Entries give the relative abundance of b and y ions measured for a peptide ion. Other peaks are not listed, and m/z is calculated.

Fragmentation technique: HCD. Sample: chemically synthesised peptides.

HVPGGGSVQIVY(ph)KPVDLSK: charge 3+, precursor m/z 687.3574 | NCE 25
237.135 | 0.330 "b2"
347.229 | 0.020 "y3"
462.256 | 0.020 "y4"
466.751 | 0.010 "b10^2+"
564.789 | 0.010 "y9^2+"
621.331 | 0.010 "y10^2+"
658.377 | 0.020 "y6"
786.472 | 0.010 "y7"
819.411 | 0.020 "b9"
835.432 | 0.010 "y15^2+"
912.469 | 1.000 "y17^2+"
932.495 | 0.010 "b10"
962.003 | 0.020 "y18^2+"
1029.502 | 0.030 "y8"
1128.570 | 0.030 "y9"
1241.654 | 0.020 "y10"

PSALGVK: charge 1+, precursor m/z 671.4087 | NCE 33
147.113 | 0.280 "y1"
185.092 | 0.180 "b2"
246.181 | 0.120 "y2"
256.129 | 1.000 "b3"
303.203 | 0.820 "y3"
369.213 | 0.380 "b4"
416.287 | 0.570 "y4"
426.235 | 0.800 "b5"
487.324 | 0.390 "y5"
525.303 | 0.640 "b6"
574.356 | 0.340 "y6"

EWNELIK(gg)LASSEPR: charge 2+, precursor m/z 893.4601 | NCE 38
175.119 | 0.150 "y1"
272.172 | 0.860 "y2"
316.129 | 0.150 "b2"
401.214 | 0.040 "y3"
430.172 | 0.170 "b3"
559.215 | 0.170 "b4"
575.278 | 0.320 "y5"
646.315 | 0.620 "y6"
672.299 | 0.060 "b5"
759.400 | 0.710 "y7"
1001.537 | 1.000 "y8"
1114.621 | 0.700 "y9"
1227.706 | 0.420 "y10"
1356.748 | 0.200 "y11"
1470.791 | 0.170 "y12"

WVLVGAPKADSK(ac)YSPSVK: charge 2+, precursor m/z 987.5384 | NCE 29
147.113 | 0.100 "y1"
246.181 | 0.060 "y2"
286.155 | 1.000 "b2"
333.213 | 0.030 "y3"
399.239 | 0.710 "b3"
430.266 | 0.500 "y4"
498.307 | 0.060 "b4"
517.298 | 0.190 "y5"
555.329 | 0.030 "b5"
626.366 | 0.190 "b6"
674.859 | 0.320 "y12^2+"
680.361 | 0.050 "y6"
710.378 | 0.040 "y13^2+"
738.888 | 0.220 "y14^2+"
772.909 | 0.030 "b14^2+"
788.422 | 0.300 "y15^2+"
844.965 | 0.460 "y16^2+"
894.499 | 0.060 "y17^2+"
937.499 | 0.240 "y8"
1037.578 | 0.050 "b10"
1123.563 | 0.180 "y10"
1348.711 | 0.920 "y12"
1419.748 | 0.100 "y13"
1457.779 | 0.040 "b13"
1476.769 | 0.490 "y14"
1544.811 | 0.060 "b14"
1575.838 | 0.050 "y15"

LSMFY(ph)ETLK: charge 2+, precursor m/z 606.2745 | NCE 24
147.113 | 0.060 "y1"
201.123 | 0.370 "b2"
260.197 | 0.030 "y2"
332.164 | 0.060 "b3"
361.245 | 0.030 "y3"
440.696 | 0.050 "y6^2+"
479.232 | 0.030 "b4"
490.287 | 0.050 "y4"
506.216 | 1.000 "y7^2+"
549.732 | 0.200 "y8^2+"
733.317 | 0.380 "y5"
880.385 | 0.840 "y6"
1011.426 | 0.730 "y7"
1098.458 | 0.560 "y8"

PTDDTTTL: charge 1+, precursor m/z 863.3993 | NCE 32
199.108 | 0.230 "b2"
233.150 | 0.060 "y2"
314.135 | 0.410 "b3"
334.197 | 0.020 "y3"
429.162 | 1.000 "b4"
435.245 | 0.010 "y4"
530.209 | 0.340 "b5"
631.257 | 0.130 "b6"
732.305 | 0.060 "b7"

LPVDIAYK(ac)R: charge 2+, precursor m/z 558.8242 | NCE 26
175.119 | 0.020 "y1"
211.144 | 0.140 "b2"
310.213 | 0.050 "b3"
345.224 | 0.020 "y2"
425.239 | 0.130 "b4"
453.756 | 0.010 "y7^2+"
502.282 | 1.000 "y8^2+"
508.288 | 0.110 "y3"
538.324 | 0.050 "b5"
579.325 | 0.260 "y4"
609.361 | 0.020 "b6"
692.409 | 0.130 "y5"
807.436 | 0.350 "y6"
906.504 | 0.260 "y7"
1003.557 | 0.080 "y8"

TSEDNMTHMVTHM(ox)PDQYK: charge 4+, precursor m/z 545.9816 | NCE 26
147.113 | 0.095 "y1"
189.087 | 0.428 "b2"
310.176 | 0.032 "y2"
325.661 | 0.016 "y5^2+"
399.179 | 0.079 "y6^2+"
438.235 | 0.032 "y3"
467.708 | 0.063 "y7^2+"
468.213 | 0.048 "y11^3+"
511.204 | 0.079 "b13^3+"
518.232 | 0.111 "y8^2+"
567.766 | 0.032 "y9^2+"
583.590 | 0.159 "y14^3+"
621.932 | 0.349 "y15^3+"
633.286 | 0.127 "y10^2+"
650.314 | 0.413 "y5"
664.946 | 1.000 "y16^3+"
693.957 | 0.810 "y17^3+"
701.816 | 0.143 "y11^2+"
752.340 | 0.175 "y12^2+"
797.350 | 0.095 "y6"
874.881 | 0.048 "y14^2+"
932.395 | 0.095 "y15^2+"

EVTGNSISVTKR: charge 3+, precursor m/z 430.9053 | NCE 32
175.119 | 0.160 "y1"
202.634 | 0.010 "y3^2+"
229.118 | 0.060 "b2"
252.169 | 0.020 "y4^2+"
295.685 | 0.090 "y5^2+"
303.214 | 0.050 "y2"
352.227 | 0.070 "y6^2+"
395.743 | 0.170 "y7^2+"
404.262 | 0.250 "y3"
452.764 | 0.170 "y8^2+"
481.275 | 0.340 "y9^2+"
503.330 | 0.170 "y4"
531.799 | 0.220 "y10^2+"
588.262 | 0.010 "b6"
590.362 | 1.000 "y5"
703.446 | 0.180 "y6"
790.478 | 0.160 "y7"
904.521 | 0.030 "y8"
961.543 | 0.020 "y9"

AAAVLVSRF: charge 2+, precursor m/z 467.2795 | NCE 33
143.081 | 0.410 "b2"
166.086 | 0.080 "y1"
214.119 | 0.480 "b3"
313.187 | 0.100 "b4"
322.187 | 0.030 "y2"
409.219 | 0.200 "y3"
426.271 | 0.020 "b5"
508.288 | 0.520 "y4"
621.372 | 1.000 "y5"
720.440 | 0.320 "y6"
768.473 | 0.030 "b8"
791.477 | 0.290 "y7"
862.515 | 0.040 "y8"

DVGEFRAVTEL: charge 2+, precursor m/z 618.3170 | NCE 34
132.102 | 0.260 "y1"
215.103 | 0.410 "b2"
261.145 | 0.060 "y2"
272.124 | 0.120 "b3"
362.192 | 0.070 "y3"
401.167 | 0.030 "b4"
688.399 | 0.080 "y6"
704.336 | 0.100 "b6"
775.373 | 0.130 "b7"
835.467 | 0.350 "y7"
874.442 | 0.250 "b8"
964.510 | 0.090 "y8"
975.489 | 0.180 "b9"
1021.531 | 1.000 "y9"
1104.532 | 0.210 "b10"

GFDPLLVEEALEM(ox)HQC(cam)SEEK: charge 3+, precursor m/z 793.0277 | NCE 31
147.113 | 0.330 "y1"
205.097 | 1.000 "b2"
276.155 | 0.280 "y2"
320.124 | 0.510 "b3"
405.198 | 0.060 "y3"
417.177 | 0.150 "b4"
459.193 | 0.080 "y7^2+"
492.230 | 0.260 "y4"
530.261 | 0.140 "b5"
532.710 | 0.080 "y8^2+"
597.232 | 0.060 "y9^2+"
643.345 | 0.210 "b6"
652.261 | 0.330 "y5"
653.774 | 0.130 "y10^2+"
689.292 | 0.220 "y11^2+"
742.413 | 0.080 "b7"
753.814 | 0.190 "y12^2+"
780.319 | 0.290 "y6"
818.335 | 0.550 "y13^2+"
867.869 | 0.910 "y14^2+"
917.378 | 0.380 "y7"
924.411 | 0.740 "y15^2+"
980.953 | 0.260 "y16^2+"
1029.479 | 0.480 "y17^2+"
1064.414 | 0.220 "y8"
1086.993 | 0.190 "y18^2+"
1193.456 | 0.250 "y9"
1306.540 | 0.130 "y10"
1377.577 | 0.150 "y11"
1506.620 | 0.090 "y12"
1734.731 | 0.050 "y14"

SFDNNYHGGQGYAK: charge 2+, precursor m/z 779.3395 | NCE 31
147.113 | 0.500 "y1"
218.150 | 0.610 "y2"
235.108 | 0.250 "b2"
350.135 | 0.180 "b3"
381.213 | 0.120 "y3"
409.201 | 0.120 "y8^2+"
438.235 | 0.300 "y4"
464.178 | 0.060 "b4"
490.733 | 0.070 "y9^2+"
547.754 | 0.100 "y10^2+"
566.293 | 0.060 "y5"
578.221 | 0.160 "b5"
604.776 | 0.340 "y11^2+"
623.315 | 0.230 "y6"
662.289 | 0.450 "y12^2+"
680.336 | 1.000 "y7"
735.823 | 0.110 "y13^2+"
741.284 | 0.270 "b6"
817.395 | 0.980 "y8"
878.343 | 0.190 "b7"
935.364 | 0.070 "b8"
980.458 | 0.380 "y9"
992.386 | 0.080 "b9"
1094.501 | 0.180 "y10"
1120.444 | 0.110 "b10"
1177.466 | 0.210 "b11"
1208.544 | 0.130 "y11"
1323.571 | 0.320 "y12"
1340.529 | 0.160 "b12"
1411.566 | 0.150 "b13"

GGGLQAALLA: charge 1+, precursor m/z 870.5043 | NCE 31
172.072 | 0.050 "b3"
203.139 | 0.050 "y2"
285.156 | 0.400 "b4"
413.214 | 0.290 "b5"
484.251 | 0.440 "b6"
555.289 | 1.000 "b7"
668.373 | 0.870 "b8"
781.457 | 0.190 "b9"